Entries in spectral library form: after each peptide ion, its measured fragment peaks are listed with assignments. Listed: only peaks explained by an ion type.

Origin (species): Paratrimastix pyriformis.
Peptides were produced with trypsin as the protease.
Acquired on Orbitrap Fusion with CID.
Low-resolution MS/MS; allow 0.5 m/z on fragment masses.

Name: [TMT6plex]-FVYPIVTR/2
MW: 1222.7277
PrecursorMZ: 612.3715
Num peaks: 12
349.25 28 a1
358.27 16 y3-17
377.24 75 b1
476.29 66 b2
585.30 59 y5
603.41 63 prec-18^2
639.33 94 b3
748.34 72 y6
847.55 100 y7
849.54 79 b5
948.50 64 b6
1049.60 40 b7
Confidence in the match: 99%

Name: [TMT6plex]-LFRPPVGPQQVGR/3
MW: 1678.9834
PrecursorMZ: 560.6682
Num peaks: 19
230.27 14 y4^2
323.95 24 b3^2
343.14 29 b1
372.29 16 b4^2
470.32 12 b6^2
490.29 12 b2
498.84 13 b7^2
517.99 47 y10^2
611.31 25 b9^2
629.38 32 b3-17
669.60 28 y12^2
675.77 100 b10^2
684.26 18 y6
725.41 38 b4-18 or b11^2
741.34 47 y7
742.35 21 y7+i
753.27 30 b12^2
1034.50 16 y10
1035.49 13 y10+i
Confidence in the match: 99%

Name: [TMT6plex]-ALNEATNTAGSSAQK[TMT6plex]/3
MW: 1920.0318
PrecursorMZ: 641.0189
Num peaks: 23
376.29 37 y1
377.25 8 y1+i
487.30 5 y2-17
504.32 69 y2
505.29 19 y2+i
513.97 19 b8-18^2
523.01 37 b8^2
549.24 41 b9-18^2
558.58 27 b9^2
575.36 30 y3
576.44 10 y3+i
577.71 7 b10-18^2
587.07 39 b10^2
629.35 100 a4
665.11 37 b12-18^2
709.83 7 b13^2
728.31 6 b5
749.34 7 y5
806.42 20 y6
807.50 9 y6+i
829.35 5 b6
943.46 5 b7
1115.56 5 b9
Confidence in the match: 99%